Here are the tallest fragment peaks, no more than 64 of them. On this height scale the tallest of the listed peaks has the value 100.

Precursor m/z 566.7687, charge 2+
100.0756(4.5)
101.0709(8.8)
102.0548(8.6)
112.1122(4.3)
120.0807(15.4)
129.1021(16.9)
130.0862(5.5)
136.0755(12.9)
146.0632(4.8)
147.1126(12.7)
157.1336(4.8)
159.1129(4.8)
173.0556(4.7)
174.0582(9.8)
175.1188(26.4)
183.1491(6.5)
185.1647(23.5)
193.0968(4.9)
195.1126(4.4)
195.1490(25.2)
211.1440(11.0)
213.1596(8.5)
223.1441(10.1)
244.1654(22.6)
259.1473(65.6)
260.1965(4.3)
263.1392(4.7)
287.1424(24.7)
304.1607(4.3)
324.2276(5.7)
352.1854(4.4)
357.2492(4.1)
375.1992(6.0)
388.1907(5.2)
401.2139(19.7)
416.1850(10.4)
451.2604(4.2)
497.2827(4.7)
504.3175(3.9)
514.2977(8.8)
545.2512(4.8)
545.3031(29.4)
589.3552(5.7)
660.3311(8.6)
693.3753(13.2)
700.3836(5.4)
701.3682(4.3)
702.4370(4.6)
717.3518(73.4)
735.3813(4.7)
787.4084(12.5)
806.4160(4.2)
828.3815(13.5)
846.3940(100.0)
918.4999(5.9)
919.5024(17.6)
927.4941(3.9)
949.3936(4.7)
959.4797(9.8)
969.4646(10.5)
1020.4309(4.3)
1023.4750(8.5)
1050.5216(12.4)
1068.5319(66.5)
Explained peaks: 102.0548 is immonium E, 146.0632 is a1, 173.0556 is int GD, 174.0582 is b1, 175.1188 is y1, 223.1441 is b2-64, 259.1473 is a2, 287.1424 is b2, 304.1607 is y2, 352.1854 is b3-64, 375.1992 is y3, 388.1907 is a3, 416.1850 is b3, 545.3031 is y5, 660.3311 is y6, 717.3518 is y7, 828.3815 is y8-18, 846.3940 is y8, 959.4797 is y9
Peptide call: [Delta:H(2)C(2)]-M[Oxidation]LEGDGLAER (confidence 0.90)
Theoretical neutral mass: 1131.5230 Da
Share of listed intensity explained: 48%
Bonds covered: 8 of 9
Measured neutral mass: 1131.523 Da

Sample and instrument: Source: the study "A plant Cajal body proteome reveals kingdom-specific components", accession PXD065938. The sample was obtained from Nicotiana benthamiana. The study isolates plant Cajal bodies from Nicotiana benthamiana leaves by fluorescence-activated nuclei and particle sorting of coilin-GFP-labelled particles and profiles them by label-free proteomics against nuclear input and negative-control samples. TurboID proximity labelling with Cajal body proteins as baits, against free TurboID, complements the isolated proteome. The deposited runs are search-engine peak list partitions, each pooling spectra from all samples of one experiment. Conditions of this sample: material: leaf nuclear fractions and isolated Cajal bodies; extract: fluorescence-activated sorted nuclei and particles, crosslink reversed; method: label-free, Orbitrap Exploris 480, top20 HCD; pooled peak list. Digestion: trypsin. Where isotope peaks gave a fragment's charge, it was converted to its singly charged m/z.